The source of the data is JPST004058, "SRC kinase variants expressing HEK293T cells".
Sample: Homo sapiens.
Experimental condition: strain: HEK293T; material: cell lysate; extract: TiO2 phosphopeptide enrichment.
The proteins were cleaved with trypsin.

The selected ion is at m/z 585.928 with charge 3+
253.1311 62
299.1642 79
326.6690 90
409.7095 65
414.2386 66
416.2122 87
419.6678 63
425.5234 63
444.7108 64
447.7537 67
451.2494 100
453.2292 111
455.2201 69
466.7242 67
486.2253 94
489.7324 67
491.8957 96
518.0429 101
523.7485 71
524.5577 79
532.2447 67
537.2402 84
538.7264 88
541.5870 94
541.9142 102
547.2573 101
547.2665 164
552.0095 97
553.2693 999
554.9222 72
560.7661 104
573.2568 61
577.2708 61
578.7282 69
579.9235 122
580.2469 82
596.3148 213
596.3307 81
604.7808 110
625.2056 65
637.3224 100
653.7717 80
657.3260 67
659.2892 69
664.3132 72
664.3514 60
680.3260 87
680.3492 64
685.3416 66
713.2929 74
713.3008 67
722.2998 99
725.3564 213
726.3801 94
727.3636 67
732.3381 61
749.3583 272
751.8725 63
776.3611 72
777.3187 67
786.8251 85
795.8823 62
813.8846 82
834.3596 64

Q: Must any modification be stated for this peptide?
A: Reportable modification: yes; phosphorylation on S7.

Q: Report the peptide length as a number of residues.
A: 15 residues.

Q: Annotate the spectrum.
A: precursor-H3PO4³⁺ 553.27 | b7-H3PO4 749.36 | y6 725.36 | y5 596.31 | precursor-H2O³⁺ 579.92 | y11-H3PO4²⁺ 604.78 | y12²⁺ 722.30 | y9²⁺ 538.73 | b6 680.33 | precursor-NH3³⁺ 580.25 | y11²⁺ 653.77 | y13³⁺ 524.56 | y12-H2O²⁺ 713.29 | y8²⁺ 455.22 | y9-H3PO4²⁺ 489.73 | y13-H2O²⁺ 777.32 | y14-NH3²⁺ 834.36 | b14-H3PO4²⁺ 751.87 | y2 253.13

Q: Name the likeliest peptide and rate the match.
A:
#1 ALQHTES[+79.9663]PSETNKPH, probability 0.90
#2 ALQHTESPS[+79.9663]ETNKPH, probability 0.10